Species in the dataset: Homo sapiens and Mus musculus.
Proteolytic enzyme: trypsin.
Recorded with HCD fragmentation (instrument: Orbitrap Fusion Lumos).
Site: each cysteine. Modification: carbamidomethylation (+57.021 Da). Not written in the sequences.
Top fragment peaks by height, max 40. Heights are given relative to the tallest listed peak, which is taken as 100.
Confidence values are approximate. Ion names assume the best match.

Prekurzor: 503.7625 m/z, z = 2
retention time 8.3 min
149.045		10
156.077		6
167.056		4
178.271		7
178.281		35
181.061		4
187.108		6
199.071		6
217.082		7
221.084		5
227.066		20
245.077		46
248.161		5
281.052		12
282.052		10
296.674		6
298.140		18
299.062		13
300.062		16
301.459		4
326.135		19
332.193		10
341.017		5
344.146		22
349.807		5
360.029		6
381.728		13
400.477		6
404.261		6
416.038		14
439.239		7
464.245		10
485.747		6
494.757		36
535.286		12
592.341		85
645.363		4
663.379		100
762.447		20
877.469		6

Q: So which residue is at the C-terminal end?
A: Lysine (K)

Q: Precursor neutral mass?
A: 1005.510 Da, found by subtracting 1.00728 from the m/z and multiplying the difference by 2.

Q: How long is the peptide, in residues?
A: Its length is 9 residues.

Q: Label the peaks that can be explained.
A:
ion	m/z
y3 +TRK	404.26
y5 +ST	592.34
y5(2+)	296.67
y6 +A	663.38
y6(2+)	332.19
y7 +V	762.45
y7(2+)	381.73
y8 +D	877.47
y8(2+)	439.24
b2 +ED	245.08
b3 +V	344.15
y6-H2O	645.36
b2-H2O	227.07
b3-H2O	326.14
a2	217.08
parent-H2O(2+)	494.76

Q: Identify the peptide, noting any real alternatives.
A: EDVASTTRK (99%)

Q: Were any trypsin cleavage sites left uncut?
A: Count: 1. Location: after R8.

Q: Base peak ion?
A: The signal at m/z 663.379 corresponds to y6, namely the last 6 residues (ASTTRK), charge 1+.